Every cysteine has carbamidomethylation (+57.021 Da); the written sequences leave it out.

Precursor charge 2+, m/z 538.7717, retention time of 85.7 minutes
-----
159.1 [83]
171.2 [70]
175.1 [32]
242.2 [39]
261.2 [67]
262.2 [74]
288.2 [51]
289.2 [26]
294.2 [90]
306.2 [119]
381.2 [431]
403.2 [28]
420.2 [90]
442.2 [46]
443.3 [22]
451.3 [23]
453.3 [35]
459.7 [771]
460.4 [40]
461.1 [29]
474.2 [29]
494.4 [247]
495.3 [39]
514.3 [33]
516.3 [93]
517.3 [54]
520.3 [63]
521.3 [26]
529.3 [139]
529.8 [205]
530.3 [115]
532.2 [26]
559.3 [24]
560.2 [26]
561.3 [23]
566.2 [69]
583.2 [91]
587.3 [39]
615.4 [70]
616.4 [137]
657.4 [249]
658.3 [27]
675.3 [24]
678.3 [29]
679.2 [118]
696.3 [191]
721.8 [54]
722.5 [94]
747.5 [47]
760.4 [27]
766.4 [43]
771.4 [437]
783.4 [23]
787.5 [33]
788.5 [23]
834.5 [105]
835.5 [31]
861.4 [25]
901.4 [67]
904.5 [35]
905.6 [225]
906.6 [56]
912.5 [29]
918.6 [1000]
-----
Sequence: SAFNYISFK (prob. 99%)
Calculated mass: 1075.5338 Da | Precursor mass error: -4.6 ppm
Annotation: 918.6 = y7, 459.7 = y7^2, 771.4 = y6, 381.2 = y3, 657.4 = y5, 494.4 = y4, 529.8 = prec-H2O^2, 696.3 = b6, 306.2 = b3, 679.2 = b6-NH3, 583.2 = b5, 420.2 = b4, 294.2 = y2, 159.1 = b2, 566.2 = b5-NH3, 901.4 = y7-NH3, 288.2 = b3-H2O, 766.4 = b7-NH3, 912.5 = b8-H2O, 678.3 = b6-H2O, 403.2 = b4-NH3, 658.3 = y5 M+1, 783.4 = b7

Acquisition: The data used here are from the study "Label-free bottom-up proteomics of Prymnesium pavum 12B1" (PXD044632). The sample was prepared from Prymnesium parvum. Sample conditions: strain: 12B1; material: lyophilized cell pellet; extract: tryptic peptides (urea/SDS lysate). Peptides were generated by digestion with trypsin. Which instrument and fragmentation? Orbitrap Fusion and CID. Low-resolution MS/MS; allow 0.5 m/z on fragment masses.